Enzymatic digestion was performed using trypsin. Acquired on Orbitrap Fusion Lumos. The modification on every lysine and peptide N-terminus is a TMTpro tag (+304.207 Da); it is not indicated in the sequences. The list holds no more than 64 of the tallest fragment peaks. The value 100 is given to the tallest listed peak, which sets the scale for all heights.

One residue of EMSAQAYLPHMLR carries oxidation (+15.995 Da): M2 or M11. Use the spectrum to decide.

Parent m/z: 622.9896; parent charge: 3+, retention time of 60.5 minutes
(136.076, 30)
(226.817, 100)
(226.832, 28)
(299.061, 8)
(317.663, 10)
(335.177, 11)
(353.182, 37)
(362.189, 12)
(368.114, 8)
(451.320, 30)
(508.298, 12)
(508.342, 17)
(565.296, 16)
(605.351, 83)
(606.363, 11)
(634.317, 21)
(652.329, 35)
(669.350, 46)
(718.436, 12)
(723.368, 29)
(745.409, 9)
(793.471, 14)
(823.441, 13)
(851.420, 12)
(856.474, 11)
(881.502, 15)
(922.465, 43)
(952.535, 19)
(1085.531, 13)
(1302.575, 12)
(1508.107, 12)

For b3+ at 652.329, y5+ at 669.350 and b6+ at 922.465, M11 gives a match and placement on M2 gives none. Site: M11. Peptide: EMSAQAYLPHM[Oxidation]LR.

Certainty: 0.99
Annotation: 669.350 y5+, 335.177 y5++, 565.296 b2+, 652.329 b3+, 723.368 b4+, 851.420 b5+, 922.465 b6+, 1085.531 b7+, 508.298 y4-CH4SO+, 605.351 y5-CH4SO+, 718.436 y6-CH4SO+, 881.502 y7-CH4SO+, 952.535 y8-CH4SO+, 634.317 b3-H2O+, 136.076 Imm-Y